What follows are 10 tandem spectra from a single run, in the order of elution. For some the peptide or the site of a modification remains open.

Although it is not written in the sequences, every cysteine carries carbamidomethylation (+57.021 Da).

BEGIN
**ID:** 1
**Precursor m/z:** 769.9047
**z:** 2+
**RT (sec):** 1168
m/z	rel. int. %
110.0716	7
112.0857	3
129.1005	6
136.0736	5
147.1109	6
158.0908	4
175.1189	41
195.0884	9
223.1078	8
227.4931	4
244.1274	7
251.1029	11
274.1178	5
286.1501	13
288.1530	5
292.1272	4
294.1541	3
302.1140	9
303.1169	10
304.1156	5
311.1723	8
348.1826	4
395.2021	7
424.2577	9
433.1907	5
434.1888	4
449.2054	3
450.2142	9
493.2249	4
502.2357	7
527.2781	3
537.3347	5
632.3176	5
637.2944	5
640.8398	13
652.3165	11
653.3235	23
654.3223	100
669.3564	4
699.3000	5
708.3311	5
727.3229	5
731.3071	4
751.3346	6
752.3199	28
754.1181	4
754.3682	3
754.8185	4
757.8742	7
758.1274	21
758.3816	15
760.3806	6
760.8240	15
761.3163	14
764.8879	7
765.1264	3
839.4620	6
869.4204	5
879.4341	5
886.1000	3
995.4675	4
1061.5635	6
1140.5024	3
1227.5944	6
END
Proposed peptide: no peptide assigned

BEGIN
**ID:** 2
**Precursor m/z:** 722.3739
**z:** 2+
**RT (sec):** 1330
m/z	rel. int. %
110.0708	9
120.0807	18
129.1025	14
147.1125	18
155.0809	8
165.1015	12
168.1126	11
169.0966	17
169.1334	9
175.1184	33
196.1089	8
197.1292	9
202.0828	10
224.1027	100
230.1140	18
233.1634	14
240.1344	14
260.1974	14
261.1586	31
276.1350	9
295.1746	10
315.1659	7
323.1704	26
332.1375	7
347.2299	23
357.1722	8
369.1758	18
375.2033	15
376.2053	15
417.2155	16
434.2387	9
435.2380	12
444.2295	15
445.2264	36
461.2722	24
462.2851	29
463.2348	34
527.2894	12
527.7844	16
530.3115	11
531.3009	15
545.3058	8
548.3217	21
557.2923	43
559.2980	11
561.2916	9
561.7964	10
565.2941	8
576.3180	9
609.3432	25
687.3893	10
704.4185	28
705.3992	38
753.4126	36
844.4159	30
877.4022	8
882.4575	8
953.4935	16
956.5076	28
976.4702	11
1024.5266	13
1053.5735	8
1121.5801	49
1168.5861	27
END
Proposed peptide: GEKGARGPNGSVGEK with an M+1 precursor [weak, 45%]; alternatively PAAAAAAAARAM(ox)QTR [very weak, 5%]
Labelled peaks for the leading candidate:
* 129.1025 = y1-H2O
* 147.1125 = y1
* 315.1659 = b3
* 753.4126 = b8
* 844.4159 = y9

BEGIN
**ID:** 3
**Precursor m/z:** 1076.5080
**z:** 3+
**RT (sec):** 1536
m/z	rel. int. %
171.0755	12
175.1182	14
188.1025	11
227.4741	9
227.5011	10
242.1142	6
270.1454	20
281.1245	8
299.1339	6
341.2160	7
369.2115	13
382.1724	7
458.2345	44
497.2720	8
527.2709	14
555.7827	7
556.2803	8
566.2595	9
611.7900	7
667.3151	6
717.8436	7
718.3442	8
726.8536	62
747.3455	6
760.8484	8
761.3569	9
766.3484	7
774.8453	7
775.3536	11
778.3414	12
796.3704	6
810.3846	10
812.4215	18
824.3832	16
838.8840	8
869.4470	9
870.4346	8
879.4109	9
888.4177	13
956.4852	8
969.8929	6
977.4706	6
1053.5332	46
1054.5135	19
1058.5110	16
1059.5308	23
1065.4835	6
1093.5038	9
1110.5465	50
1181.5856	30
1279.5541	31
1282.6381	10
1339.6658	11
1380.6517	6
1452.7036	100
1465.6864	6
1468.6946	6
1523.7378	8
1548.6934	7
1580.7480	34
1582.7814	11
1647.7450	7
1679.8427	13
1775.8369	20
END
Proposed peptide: GPSGPP(ox)GP(ox)DGNKGEP(ox)GVVGAP(ox)GTAGPSGPSGLPGER [weak, 55%]; alternatively GPSGP(ox)P(ox)GPDGNKGEP(ox)GVVGAP(ox)GTAGPSGPSGLPGER [very weak, 10%]
Labelled peaks for the leading candidate:
* 171.0755 = internal P(ox)G
* 175.1182 = y1
* 242.1142 = b3
* 270.1454 = internal P(ox)GV
* 281.1245 = b4-H2O
* 299.1339 = b4
* 369.2115 = internal P(ox)GVV
* 458.2345 = y4
* 497.2720 = internal P(ox)GVVGA
* 527.2709 = y11²⁺
* 555.7827 = y12²⁺
* 556.2803 = y12²⁺ 13C
* 566.2595 = b7
* 717.8436 = y16-H2O²⁺
* 718.3442 = y16-NH3²⁺
* 726.8536 = y16²⁺
* 766.3484 = b17-NH3²⁺
* 774.8453 = b17²⁺
* 775.3536 = b17²⁺ 13C
* 812.4215 = y8
* 824.3832 = b18²⁺
* 869.4470 = y9
* 879.4109 = b20-H2O²⁺
* 888.4177 = b20²⁺
* 956.4852 = y10
* 1053.5332 = y11
* 1093.5038 = b12
* 1110.5465 = y12
* 1181.5856 = y13
* 1279.5541 = b14
* 1282.6381 = y14
* 1339.6658 = y15
* 1452.7036 = y16
* 1523.7378 = y17
* 1548.6934 = b17
* 1580.7480 = y18
* 1647.7450 = b18
* 1679.8427 = y19
* 1775.8369 = b20

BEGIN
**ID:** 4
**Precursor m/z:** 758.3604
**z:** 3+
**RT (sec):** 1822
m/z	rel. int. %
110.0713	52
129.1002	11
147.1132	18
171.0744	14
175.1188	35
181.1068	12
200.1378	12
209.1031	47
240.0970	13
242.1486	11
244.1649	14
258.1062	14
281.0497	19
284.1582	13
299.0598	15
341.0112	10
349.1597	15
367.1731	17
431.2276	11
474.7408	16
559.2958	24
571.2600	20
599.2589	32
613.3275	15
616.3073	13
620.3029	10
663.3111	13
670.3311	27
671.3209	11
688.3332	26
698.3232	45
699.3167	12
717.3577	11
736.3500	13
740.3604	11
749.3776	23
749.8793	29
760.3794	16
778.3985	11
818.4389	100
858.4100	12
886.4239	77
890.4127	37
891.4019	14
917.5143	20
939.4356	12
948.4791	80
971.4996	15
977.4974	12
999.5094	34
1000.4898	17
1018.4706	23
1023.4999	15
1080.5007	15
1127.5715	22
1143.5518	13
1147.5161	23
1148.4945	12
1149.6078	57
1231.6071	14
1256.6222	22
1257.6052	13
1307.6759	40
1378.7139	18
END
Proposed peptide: not identified

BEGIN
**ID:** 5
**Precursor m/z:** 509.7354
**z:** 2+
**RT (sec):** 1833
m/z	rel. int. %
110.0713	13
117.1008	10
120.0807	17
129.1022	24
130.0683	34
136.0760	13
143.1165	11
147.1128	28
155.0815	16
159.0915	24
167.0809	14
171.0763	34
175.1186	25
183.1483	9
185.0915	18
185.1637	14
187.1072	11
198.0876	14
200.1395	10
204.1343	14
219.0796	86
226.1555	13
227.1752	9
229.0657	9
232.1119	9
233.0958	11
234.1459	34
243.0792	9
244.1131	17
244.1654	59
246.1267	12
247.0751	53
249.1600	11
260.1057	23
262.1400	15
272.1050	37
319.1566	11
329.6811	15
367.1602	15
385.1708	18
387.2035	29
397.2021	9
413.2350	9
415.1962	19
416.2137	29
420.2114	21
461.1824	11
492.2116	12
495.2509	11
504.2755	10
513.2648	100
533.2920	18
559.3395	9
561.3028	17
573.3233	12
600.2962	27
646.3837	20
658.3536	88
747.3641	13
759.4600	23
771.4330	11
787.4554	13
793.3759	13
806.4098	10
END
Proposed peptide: (+26)-MNFSPPGDK [strong, 85%]
Share of listed intensity explained: 28%; Backbone bonds with an ion: 7 of 8; Order not fixed by the main ion series: M1-N2
Labelled peaks:
* 120.0807 = immonium F
* 129.1022 = y1-H2O
* 130.0683 = a1
* 147.1128 = y1
* 244.1131 = a2
* 262.1400 = y2
* 272.1050 = b2
* 319.1566 = y3
* 367.1602 = internal PPGD
* 416.2137 = y4
* 495.2509 = y5-H2O
* 513.2648 = y5
* 600.2962 = y6
* 747.3641 = y7

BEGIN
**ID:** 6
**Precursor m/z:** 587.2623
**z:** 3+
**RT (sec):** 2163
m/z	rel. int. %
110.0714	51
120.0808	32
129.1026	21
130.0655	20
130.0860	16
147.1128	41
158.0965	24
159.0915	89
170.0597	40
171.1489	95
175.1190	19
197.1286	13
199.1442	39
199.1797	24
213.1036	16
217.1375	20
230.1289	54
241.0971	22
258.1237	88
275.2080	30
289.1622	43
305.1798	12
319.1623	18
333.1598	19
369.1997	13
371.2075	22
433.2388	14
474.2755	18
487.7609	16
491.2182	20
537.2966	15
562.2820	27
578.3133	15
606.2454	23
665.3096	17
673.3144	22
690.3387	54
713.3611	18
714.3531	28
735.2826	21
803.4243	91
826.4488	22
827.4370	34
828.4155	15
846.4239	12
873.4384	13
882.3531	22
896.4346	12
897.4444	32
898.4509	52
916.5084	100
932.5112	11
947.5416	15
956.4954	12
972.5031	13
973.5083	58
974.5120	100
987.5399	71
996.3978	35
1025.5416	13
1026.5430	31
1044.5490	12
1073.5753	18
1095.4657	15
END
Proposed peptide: VGHSFHVNFEDSDNR [very strong, 99%]
Share of listed intensity explained: 17%; Backbone bonds with an ion: 8 of 14; Order not fixed by the main ion series: V1-H6, S12-D13
Labelled peaks:
* 110.0714 = immonium H
* 120.0808 = immonium F
* 129.1026 = a2
* 175.1190 = y1
* 289.1622 = y2
* 333.1598 = b6²⁺
* 491.2182 = y4
* 606.2454 = y5
* 665.3096 = b6
* 735.2826 = y6
* 882.3531 = y7
* 996.3978 = y8
* 1095.4657 = y9

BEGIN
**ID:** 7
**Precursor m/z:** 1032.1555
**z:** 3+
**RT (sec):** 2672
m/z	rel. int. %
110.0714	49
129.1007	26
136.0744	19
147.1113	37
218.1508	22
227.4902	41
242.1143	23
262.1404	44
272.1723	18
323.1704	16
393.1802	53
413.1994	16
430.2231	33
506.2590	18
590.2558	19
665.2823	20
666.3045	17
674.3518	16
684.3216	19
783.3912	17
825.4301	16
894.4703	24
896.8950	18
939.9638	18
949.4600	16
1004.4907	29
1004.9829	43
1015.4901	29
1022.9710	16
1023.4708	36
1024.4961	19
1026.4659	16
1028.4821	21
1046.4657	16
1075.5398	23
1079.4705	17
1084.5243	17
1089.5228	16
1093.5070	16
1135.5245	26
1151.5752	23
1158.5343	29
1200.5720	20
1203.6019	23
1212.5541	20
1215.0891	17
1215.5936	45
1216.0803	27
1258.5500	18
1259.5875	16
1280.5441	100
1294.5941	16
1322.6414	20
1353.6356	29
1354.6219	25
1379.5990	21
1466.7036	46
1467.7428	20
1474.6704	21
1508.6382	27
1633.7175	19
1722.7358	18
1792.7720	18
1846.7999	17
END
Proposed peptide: YSNSNVIMHETSQYHVQHLATFIMDK with an M+1 precursor [moderate, 80%]; alternatively YSNSNVIMHETSQ(deam)YHVQHLATFIMDK [very weak, 5%]
Labelled peaks for the leading candidate:
* 110.0714 = immonium H
* 129.1007 = y1-H2O
* 136.0744 = immonium Y
* 147.1113 = y1
* 262.1404 = y2
* 393.1802 = y3
* 506.2590 = y4
* 665.2823 = b6
* 825.4301 = y7
* 1015.4901 = y17-H2O²⁺
* 1024.4961 = y17²⁺
* 1028.4821 = b9-H2O
* 1046.4657 = b9
* 1075.5398 = y9
* 1084.5243 = y18-NH3²⁺
* 1158.5343 = y19²⁺
* 1203.6019 = y10
* 1212.5541 = b21-NH3²⁺
* 1215.0891 = y20²⁺
* 1215.5936 = y20²⁺ 13C
* 1258.5500 = b11-H2O
* 1294.5941 = b22²⁺

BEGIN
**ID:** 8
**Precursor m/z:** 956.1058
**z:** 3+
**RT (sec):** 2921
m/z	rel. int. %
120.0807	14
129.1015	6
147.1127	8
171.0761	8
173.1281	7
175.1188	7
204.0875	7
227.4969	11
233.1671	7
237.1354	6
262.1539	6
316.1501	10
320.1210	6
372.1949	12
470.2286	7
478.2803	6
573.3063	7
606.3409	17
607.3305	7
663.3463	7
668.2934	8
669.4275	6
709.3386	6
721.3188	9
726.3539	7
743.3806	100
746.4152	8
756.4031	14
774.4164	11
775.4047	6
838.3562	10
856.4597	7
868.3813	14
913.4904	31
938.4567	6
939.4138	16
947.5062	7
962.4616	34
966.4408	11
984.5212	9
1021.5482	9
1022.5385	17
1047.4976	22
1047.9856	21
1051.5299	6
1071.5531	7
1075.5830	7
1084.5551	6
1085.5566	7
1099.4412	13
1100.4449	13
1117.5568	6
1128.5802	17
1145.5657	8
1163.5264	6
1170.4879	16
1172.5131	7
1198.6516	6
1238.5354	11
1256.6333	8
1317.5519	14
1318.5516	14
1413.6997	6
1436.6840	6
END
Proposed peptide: VHAAVQPGSLDSESGIFACAFDQSESR with an M+1 precursor [moderate, 75%]; alternatively VHAAVQ(deam)PGSLDSESGIFACAFDQSESR [very weak, 10%]
Labelled peaks for the leading candidate:
* 120.0807 = immonium F
* 175.1188 = y1
* 237.1354 = b2
* 262.1539 = y2
* 316.1501 = internal SLD
* 372.1949 = b8-NH3²⁺
* 470.2286 = internal PGSLD
* 478.2803 = b5
* 606.3409 = b6
* 709.3386 = b15-H2O²⁺
* 721.3188 = y6
* 743.3806 = b8-NH3
* 868.3813 = y7
* 939.4138 = y8
* 1099.4412 = y9
* 1100.4449 = y9 13C
* 1145.5657 = b12-NH3
* 1170.4879 = y10
* 1317.5519 = y11
* 1318.5516 = y11 13C

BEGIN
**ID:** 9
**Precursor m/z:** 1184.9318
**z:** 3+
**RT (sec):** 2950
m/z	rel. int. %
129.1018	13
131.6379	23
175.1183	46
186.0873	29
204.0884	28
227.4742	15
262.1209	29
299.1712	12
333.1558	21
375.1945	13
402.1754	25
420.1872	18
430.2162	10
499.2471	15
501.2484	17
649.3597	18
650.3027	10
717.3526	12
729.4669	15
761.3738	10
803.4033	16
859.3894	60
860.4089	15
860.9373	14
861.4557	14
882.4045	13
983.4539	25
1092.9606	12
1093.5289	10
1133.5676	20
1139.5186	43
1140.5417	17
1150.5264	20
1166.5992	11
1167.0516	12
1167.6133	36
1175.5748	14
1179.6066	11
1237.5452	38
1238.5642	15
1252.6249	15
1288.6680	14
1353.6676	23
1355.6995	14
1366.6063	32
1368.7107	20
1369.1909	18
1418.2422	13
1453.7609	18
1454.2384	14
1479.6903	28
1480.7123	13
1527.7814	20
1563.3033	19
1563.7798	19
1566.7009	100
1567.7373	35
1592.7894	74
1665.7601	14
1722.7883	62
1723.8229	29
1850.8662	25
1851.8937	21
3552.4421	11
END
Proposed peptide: ANLEAFAVDKDITITN(deam)DKPAATIGVTGSFTDAER [strong, 85%]
Share of listed intensity explained: 30%; Backbone bonds with an ion: 17 of 33; Order not fixed by the main ion series: A1-N2, D9-I12, T13-D17, P19-A21, G24-V25, G27-D31, A32-E33
Labelled peaks:
* 175.1183 = y1
* 186.0873 = b2
* 299.1712 = b3
* 375.1945 = y3
* 499.2471 = b5
* 717.3526 = b7
* 860.9373 = y17²⁺
* 882.4045 = y8
* 983.4539 = y9
* 1133.5676 = y22²⁺
* 1139.5186 = y11
* 1252.6249 = y12
* 1353.6676 = y13
* 1355.6995 = b27-H2O²⁺
* 1369.1909 = y26²⁺
* 1454.2384 = y28²⁺
* 1527.7814 = y29²⁺
* 1563.3033 = y30²⁺
* 1592.7894 = y16

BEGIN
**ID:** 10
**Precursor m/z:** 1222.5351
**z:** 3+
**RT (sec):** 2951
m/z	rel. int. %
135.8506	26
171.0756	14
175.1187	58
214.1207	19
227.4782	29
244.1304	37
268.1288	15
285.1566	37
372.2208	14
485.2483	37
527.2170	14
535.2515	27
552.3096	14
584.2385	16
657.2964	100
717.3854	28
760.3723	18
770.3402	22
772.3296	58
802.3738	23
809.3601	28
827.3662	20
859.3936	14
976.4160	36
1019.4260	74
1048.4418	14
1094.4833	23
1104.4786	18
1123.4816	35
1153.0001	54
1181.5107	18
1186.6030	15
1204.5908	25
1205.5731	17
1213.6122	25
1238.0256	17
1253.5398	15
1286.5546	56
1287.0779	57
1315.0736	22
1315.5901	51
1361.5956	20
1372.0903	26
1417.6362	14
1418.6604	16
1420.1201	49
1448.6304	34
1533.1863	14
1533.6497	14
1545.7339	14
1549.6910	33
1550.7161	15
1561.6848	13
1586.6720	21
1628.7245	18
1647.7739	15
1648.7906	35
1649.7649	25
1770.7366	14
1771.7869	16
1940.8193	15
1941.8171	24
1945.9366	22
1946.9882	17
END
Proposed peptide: GSQGSQGPAGPP(ox)GPP(ox)GPP(ox)GPP(ox)GPSGGGYEFGFDGDFYR [very weak, 35%]
Labelled peaks:
* 171.0756 = internal P(ox)G
* 175.1187 = y1
* 268.1288 = internal GPP(ox)
* 485.2483 = y3
* 527.2170 = b6-H2O
* 535.2515 = internal PP(ox)GPP(ox)G
* 584.2385 = b7-H2O
* 657.2964 = y5
* 770.3402 = b9
* 772.3296 = y6
* 809.3601 = b10-H2O
* 827.3662 = b10
* 976.4160 = y8
* 1019.4260 = y19²⁺
* 1094.4833 = b13
* 1104.4786 = y21²⁺
* 1123.4816 = y9
* 1153.0001 = y22²⁺
* 1181.5107 = y23²⁺
* 1238.0256 = y24²⁺
* 1286.5546 = y25²⁺
* 1315.0736 = y26²⁺
* 1361.5956 = b16
* 1420.1201 = y28²⁺
* 1448.6304 = y29²⁺
* 1586.6720 = y14
* 1628.7245 = b19
* 1770.7366 = y16
* 1940.8193 = y18
* 1941.8171 = y18 13C

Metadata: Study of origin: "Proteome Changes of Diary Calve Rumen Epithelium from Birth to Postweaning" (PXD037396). This one is from Bos taurus. The study follows how the rumen epithelium of dairy calves changes in protein make-up from birth to after weaning. Male Holstein calves were sampled at day 0, 30, 60 and 90 of age, five per age. Their rumen epithelium was profiled by label-free shotgun proteomics. Sample conditions: strain: Holstein; material: rumen epithelium. Protease: trypsin. MS/MS on Q Exactive HF, fragmentation by HCD.